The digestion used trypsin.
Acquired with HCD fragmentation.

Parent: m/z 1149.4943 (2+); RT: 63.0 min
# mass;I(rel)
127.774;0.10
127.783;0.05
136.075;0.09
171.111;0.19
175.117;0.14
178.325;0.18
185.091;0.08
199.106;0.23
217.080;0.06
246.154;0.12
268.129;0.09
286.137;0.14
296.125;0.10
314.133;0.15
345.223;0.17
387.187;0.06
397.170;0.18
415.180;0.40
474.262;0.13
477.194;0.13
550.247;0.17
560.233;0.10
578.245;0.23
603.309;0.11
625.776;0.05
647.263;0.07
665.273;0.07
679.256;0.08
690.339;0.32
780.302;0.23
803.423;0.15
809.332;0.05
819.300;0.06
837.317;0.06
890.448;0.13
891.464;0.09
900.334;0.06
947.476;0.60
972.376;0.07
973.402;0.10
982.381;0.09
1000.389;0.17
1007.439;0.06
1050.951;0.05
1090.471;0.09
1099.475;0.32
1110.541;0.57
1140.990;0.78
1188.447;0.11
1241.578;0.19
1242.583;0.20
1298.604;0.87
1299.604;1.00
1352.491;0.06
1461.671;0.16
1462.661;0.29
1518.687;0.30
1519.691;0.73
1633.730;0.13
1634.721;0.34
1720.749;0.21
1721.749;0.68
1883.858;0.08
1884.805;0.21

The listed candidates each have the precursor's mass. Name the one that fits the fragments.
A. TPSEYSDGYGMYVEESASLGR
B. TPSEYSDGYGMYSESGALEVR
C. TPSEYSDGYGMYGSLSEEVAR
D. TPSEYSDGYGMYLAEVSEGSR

TPSEYSDGYGMYGSLSEEVAR (C). Matched b and y ions: 19 for A, 18 for B, 25 for C and 18 for D.

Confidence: confident
Fragment ions: y1 175.117; y2 246.154; y3 345.223; y4 474.262; y5 603.309; y6 690.339; y7 803.423; y8 890.448; y9 947.476; y10 1110.541; y11 1241.578; y12 1298.604; y13 1461.671; y14 1518.687; y15 1633.730; y16 1720.749; b2 199.106; b3 286.137; b4 415.180; b5 578.245; b6 665.273; b7 780.302; b8 837.317; b9 1000.389; b11 1188.447; y20-NH3++ 1090.471; b3-H2O 268.129; b4-H2O 397.170; b5-H2O 560.233; b6-H2O 647.263; b8-H2O 819.300; b9-H2O 982.381; a2 171.111; a4 387.187; a5 550.247; a8 809.332; precursor-NH3++ 1140.990; internal PS 185.091; internal SE 217.080; internal PSE-H2O 296.125; internal PSE 314.133; internal PSEY 477.194; internal PSEYSD 679.256; Y immonium 136.075; y11 isotope 1242.583; y12 isotope 1299.604